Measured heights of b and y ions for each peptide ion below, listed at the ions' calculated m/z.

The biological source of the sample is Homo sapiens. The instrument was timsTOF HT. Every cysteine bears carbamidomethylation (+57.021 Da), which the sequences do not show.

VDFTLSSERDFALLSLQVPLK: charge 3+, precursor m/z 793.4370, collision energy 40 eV
(215.103, 17) "b2"
(260.197, 25) "y2"
(357.250, 66) "y3"
(362.171, 33) "b3"
(449.292, 25) "y8++"
(456.318, 55) "y4"
(463.219, 32) "b4"
(518.259, 19) "b9++"
(575.772, 44) "b10++"
(576.303, 23) "b5"
(584.377, 39) "y5"
(649.307, 22) "b11++"
(663.335, 16) "b6"
(684.825, 29) "b12++"
(697.461, 36) "y6"
(741.367, 18) "b13++"
(750.367, 16) "b7"
(750.451, 31) "y13++"
(784.493, 100) "y7"
(797.909, 25) "b14++"
(814.972, 34) "y14++"
(841.425, 24) "b15++"
(858.488, 24) "y15++"
(897.577, 71) "y8"
(902.004, 67) "y16++"
(958.546, 82) "y17++"
(1009.070, 63) "y18++"
(1010.661, 53) "y9"
(1011.531, 21) "b18++"
(1035.510, 15) "b9"
(1081.698, 48) "y10"
(1082.604, 61) "y19++"
(1140.118, 57) "y20++"
(1150.537, 22) "b10"
(1228.766, 10) "y11"
(1297.606, 13) "b11"
(1368.643, 12) "b12"
(1481.727, 14) "b13"

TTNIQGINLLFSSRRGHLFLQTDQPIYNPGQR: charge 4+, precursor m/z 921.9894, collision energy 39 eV
(203.103, 32) "b2"
(229.130, 43) "y4++"
(317.146, 34) "b3"
(360.199, 20) "y3"
(367.683, 100) "y6++"
(430.230, 38) "b4"
(457.252, 56) "y4"
(472.751, 76) "y8++"
(536.780, 30) "y9++"
(558.288, 68) "b5"
(571.295, 86) "y5"
(594.294, 28) "y10++"
(615.310, 31) "b6"
(728.394, 23) "b7"
(734.358, 93) "y6"
(773.423, 33) "b14++"
(842.437, 29) "b8"
(847.442, 43) "y7"
(851.473, 26) "b15++"
(895.465, 21) "y15++"
(944.495, 48) "y8"
(1068.605, 14) "b10"
(1070.556, 40) "y18++"
(1072.553, 21) "y9"
(1078.590, 22) "b19++"
(1135.132, 19) "b20++"
(1148.607, 17) "y19++"
(1187.580, 28) "y10"
(1199.161, 15) "b21++"
(1215.673, 25) "b11"
(1249.685, 29) "b22++"
(1288.628, 19) "y11"
(1307.198, 21) "b23++"
(1371.228, 42) "b24++"
(1557.828, 28) "b27++"

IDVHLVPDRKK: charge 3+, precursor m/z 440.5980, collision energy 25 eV
(465.246, 81) "b4"
(496.804, 68) "y8++"
(546.338, 87) "y9++"
(578.330, 38) "b5"
(603.851, 57) "y10++"
(643.389, 100) "y5"
(677.398, 69) "b6"
(742.457, 44) "y6"

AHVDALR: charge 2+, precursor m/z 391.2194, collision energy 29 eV
(209.103, 5) "b2"
(288.203, 3) "y2"
(308.172, 2) "b3"
(359.240, 48) "y3"
(423.199, 7) "b4"
(474.267, 49) "y4"
(494.236, 3) "b5"
(573.336, 100) "y5"
(607.320, 1) "b6"
(710.394, 5) "y6"